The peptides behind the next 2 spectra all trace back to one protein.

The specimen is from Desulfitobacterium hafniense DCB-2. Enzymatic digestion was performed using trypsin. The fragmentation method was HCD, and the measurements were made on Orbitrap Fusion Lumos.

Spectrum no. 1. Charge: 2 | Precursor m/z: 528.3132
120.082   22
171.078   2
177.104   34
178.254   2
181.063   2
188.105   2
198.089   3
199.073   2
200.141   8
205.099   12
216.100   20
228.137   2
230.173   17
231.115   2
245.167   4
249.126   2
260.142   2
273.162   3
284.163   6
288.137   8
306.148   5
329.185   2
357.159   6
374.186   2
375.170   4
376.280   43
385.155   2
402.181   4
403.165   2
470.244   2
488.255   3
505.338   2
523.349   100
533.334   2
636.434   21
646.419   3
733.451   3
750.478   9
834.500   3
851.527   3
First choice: GFTNIFK[TMT6plex]
Estimated confidence: 99%
What each peak is: {"376.28": "y1", "523.35": "y2", "636.43": "y3", "750.48": "y4", "851.53": "y5", "205.10": "b2", "306.15": "b3", "505.34": "y2-H2O", "733.45": "y4-NH3", "834.50": "y5-NH3", "288.14": "b3-H2O", "402.18": "b4-H2O", "403.17": "b4-NH3", "177.10": "a2", "188.11": "int TN-CO", "198.09": "int TN-H2O", "200.14": "int NI-CO", "216.10": "int TN", "228.14": "int NI", "231.12": "int FT-H2O", "249.13": "int FT", "329.19": "int TNI", "120.08": "imm. F", "230.17": "tag ion"}

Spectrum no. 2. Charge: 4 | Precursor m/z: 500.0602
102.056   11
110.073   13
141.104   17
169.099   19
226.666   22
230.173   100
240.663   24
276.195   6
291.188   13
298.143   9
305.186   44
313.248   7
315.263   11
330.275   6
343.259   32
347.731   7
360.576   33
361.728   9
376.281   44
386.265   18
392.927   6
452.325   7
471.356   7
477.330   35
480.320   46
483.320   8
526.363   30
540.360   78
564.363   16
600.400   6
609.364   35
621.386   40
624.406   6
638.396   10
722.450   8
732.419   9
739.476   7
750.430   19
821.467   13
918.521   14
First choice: [TMT6plex]-LHELK[TMT6plex]PAQ[Deamidated]GSTK[TMT6plex]
Estimated confidence: 99%
What each peak is: {"376.28": "y1", "477.33": "y2", "564.36": "y3", "621.39": "y4", "750.43": "y5", "821.47": "y6", "918.52": "y7", "638.40": "y8^2+", "343.26": "b1", "480.32": "b2", "240.66": "b2^2+", "609.36": "b3", "305.19": "b3^2+", "722.45": "b4", "361.73": "b4^2+", "540.36": "b5^2+", "360.58": "b5^3+", "392.93": "b6^3+", "624.41": "b7^2+", "732.42": "y5-H2O", "315.26": "a1", "452.33": "a2", "141.10": "int PA-CO", "169.10": "int PA", "298.14": "int PAQ[Deamidated]", "471.36": "int LK[TMT6plex]", "526.36": "int K[TMT6plex]PA", "600.40": "int ELK[TMT6plex]", "102.06": "imm. E", "110.07": "imm. H", "230.17": "tag ion"}

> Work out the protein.
Large ribosomal subunit protein uL15 (rplO, B8G1Y5).

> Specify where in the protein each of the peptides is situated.
LHELKPAQGSTK (3-14), GFTNIFK (65-71).

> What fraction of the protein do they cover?
19 of 147 residues covered (13%).